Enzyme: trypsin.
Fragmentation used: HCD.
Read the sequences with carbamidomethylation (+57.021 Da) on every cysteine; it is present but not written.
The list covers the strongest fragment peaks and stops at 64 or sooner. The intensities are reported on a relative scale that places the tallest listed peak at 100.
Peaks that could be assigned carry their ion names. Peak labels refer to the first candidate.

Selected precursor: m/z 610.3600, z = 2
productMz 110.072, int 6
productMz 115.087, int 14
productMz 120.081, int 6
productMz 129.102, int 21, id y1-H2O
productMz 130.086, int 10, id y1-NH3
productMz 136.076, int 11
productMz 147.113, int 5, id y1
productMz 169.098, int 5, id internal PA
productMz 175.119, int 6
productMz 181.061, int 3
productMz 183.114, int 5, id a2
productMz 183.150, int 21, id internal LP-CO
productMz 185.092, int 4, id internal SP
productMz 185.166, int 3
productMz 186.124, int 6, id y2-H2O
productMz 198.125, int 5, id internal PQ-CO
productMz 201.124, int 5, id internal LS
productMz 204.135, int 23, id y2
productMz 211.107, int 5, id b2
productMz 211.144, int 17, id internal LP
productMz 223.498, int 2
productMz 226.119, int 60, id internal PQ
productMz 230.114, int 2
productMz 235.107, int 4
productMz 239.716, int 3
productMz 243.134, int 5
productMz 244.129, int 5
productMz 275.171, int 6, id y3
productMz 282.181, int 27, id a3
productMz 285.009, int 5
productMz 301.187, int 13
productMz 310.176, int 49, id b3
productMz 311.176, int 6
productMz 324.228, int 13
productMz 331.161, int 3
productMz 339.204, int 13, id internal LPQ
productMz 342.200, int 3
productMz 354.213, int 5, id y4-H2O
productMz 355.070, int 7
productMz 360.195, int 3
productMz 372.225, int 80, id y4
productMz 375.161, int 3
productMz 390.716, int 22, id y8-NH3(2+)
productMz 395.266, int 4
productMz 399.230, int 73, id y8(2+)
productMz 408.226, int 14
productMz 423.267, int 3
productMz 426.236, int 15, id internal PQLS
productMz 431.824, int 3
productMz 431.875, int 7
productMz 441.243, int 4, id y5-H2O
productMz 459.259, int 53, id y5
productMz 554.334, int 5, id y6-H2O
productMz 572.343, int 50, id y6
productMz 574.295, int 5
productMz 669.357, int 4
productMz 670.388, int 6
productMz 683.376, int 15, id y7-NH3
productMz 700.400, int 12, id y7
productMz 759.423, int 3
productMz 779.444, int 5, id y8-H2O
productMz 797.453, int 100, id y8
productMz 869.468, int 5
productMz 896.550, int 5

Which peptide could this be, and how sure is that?
(-17.03)-QVVLPQLSPAGK (probable, 90%)

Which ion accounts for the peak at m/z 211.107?
That's b2 at m/z 211.107, in other words the first 2 residues (QV), charge 1+.